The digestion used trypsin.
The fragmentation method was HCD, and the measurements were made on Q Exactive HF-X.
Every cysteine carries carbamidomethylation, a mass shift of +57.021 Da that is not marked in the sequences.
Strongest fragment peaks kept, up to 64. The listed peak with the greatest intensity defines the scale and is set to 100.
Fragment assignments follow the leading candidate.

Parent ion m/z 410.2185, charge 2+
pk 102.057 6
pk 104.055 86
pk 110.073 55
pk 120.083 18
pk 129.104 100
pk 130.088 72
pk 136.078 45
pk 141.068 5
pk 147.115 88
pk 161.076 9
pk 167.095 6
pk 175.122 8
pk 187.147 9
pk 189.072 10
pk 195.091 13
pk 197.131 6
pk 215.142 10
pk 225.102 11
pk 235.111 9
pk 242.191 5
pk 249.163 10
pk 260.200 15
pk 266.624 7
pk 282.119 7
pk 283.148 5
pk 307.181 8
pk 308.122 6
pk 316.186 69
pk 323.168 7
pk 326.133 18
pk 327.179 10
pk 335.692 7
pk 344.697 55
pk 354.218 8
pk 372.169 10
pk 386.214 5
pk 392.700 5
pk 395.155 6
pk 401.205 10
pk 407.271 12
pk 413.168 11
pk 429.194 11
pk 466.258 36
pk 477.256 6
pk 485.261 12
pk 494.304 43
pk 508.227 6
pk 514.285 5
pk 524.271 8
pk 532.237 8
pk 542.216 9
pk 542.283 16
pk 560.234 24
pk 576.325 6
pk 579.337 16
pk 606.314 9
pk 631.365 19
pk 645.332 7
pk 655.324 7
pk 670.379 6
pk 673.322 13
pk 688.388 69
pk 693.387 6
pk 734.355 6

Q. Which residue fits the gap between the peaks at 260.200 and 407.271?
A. The residue matching the gap of 147.071 is phenylalanine (F), residue mass 147.068.

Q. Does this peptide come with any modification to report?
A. No modification to report.

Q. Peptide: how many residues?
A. Length: 7 residues.

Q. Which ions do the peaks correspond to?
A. 104.055 -> M immonium | 110.073 -> H immonium | 120.083 -> F immonium | 129.104 -> y1-H2O | 130.088 -> y1-NH3 | 147.115 -> y1 | 161.076 -> a2 | 167.095 -> int(GH-CO) | 189.072 -> b2 | 195.091 -> int(GH) | 225.102 -> int(HS) | 235.111 -> int(SF) | 242.191 -> y2-H2O | 260.200 -> y2 | 307.181 -> y5-H2O^2+ | 308.122 -> b3-H2O | 316.186 -> y5^2+ | 326.133 -> b3 | 335.692 -> y6-H2O^2+ | 344.697 -> y6^2+ | 372.169 -> int(HSF) | 395.155 -> b4-H2O | 407.271 -> y3 | 413.168 -> b4 | 429.194 -> int(GHSF) | 485.261 -> int(HSFL) | 494.304 -> y4 | 560.234 -> b5 | 631.365 -> y5 | 670.379 -> y6-H2O | 673.322 -> b6 | 688.388 -> y6

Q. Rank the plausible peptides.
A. MGHSFLK (0.99)

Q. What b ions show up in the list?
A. b2, b3, b4, b5 and b6.

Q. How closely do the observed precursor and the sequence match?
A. theoretical_mz=410.2127; error=+14.1 ppm.